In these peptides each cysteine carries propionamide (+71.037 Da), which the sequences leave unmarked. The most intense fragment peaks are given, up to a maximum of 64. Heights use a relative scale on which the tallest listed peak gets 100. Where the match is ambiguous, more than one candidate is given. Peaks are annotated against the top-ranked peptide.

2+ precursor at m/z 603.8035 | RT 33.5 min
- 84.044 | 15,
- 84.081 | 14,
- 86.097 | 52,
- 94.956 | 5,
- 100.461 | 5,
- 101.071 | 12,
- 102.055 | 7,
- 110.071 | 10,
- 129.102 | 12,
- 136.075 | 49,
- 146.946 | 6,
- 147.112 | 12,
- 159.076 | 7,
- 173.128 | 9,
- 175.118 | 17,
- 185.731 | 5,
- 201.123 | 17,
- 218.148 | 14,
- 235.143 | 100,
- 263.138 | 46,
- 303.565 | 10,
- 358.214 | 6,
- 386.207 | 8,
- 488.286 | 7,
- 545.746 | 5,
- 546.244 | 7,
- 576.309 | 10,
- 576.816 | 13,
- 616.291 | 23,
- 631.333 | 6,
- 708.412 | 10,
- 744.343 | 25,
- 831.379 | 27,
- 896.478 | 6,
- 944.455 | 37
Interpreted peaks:
mz,ion
147.112,y1 +K
616.291,y6
744.343,y8 +GA
831.379,y9 +S
944.455,y10 +L
263.138,b2 +YV
129.102,y1-H2O
358.214,b3-H2O
235.143,a2
173.128,int. LS-CO
201.123,int. LS
84.044,imm E-H2O
84.081,imm K-NH3
86.097,imm L/I
102.055,imm E
136.075,imm Y
Proposed peptide: YVLSGAGPEEGK (fairly confident)
Chemical formula: C53H83N13O19
Precursor mass error: -0.3 ppm
Cleavages seen: 5 of 11
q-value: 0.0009
Protein match: DENN domain-containing protein 3 (DENND3, A0A3Q1MWL7)
Location: 1311-1322
Taxon: Bos taurus
Order not fixed by the main ion series: Y1-V2, G5-A6, G7-G11

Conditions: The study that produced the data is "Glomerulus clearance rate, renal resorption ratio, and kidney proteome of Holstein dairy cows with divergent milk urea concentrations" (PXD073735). organism=Bos taurus. Conditions of this sample: strain: German Holstein; material: kidney cortex and medulla; medium: total mixed ration, 15% crude protein. Enzyme: trypsin. The experiment used Q Exactive HF as its mass spectrometer.